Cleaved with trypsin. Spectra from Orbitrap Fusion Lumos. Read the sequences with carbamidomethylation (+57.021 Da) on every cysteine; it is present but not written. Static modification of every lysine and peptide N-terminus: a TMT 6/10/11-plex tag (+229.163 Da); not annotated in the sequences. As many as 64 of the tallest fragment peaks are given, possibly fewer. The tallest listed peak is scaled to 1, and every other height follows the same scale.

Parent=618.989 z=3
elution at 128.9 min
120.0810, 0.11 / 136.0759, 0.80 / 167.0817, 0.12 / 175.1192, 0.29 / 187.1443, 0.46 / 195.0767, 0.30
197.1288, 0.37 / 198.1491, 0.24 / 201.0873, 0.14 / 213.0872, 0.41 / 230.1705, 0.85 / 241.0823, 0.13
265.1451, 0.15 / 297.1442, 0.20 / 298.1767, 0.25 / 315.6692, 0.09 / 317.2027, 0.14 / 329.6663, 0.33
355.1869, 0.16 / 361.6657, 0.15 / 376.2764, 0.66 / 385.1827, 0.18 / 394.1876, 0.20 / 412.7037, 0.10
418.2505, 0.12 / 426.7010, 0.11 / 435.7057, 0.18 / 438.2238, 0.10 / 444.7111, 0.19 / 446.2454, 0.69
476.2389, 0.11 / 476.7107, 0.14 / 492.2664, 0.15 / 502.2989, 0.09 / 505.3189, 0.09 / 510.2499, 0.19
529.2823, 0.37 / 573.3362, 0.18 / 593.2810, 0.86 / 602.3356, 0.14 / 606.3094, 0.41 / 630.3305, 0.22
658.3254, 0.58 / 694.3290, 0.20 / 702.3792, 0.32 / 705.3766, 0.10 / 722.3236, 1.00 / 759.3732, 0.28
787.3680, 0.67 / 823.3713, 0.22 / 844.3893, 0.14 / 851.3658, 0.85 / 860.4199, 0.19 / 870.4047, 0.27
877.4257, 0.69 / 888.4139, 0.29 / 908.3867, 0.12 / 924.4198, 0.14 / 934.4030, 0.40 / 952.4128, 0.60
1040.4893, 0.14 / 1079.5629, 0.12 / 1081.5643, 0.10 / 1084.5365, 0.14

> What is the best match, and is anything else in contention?
DFNVGDYIEAVLDR (99%)

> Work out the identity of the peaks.
whole tag 230.1705; imm. Y 136.0759; b6 877.4257; b3 606.3094; y6 702.3792; y1 175.1192; y5 573.3362; b2 492.2664; a1 317.2027; b7 1040.4893; imm. F 120.0810; b4 705.3766; y4 502.2989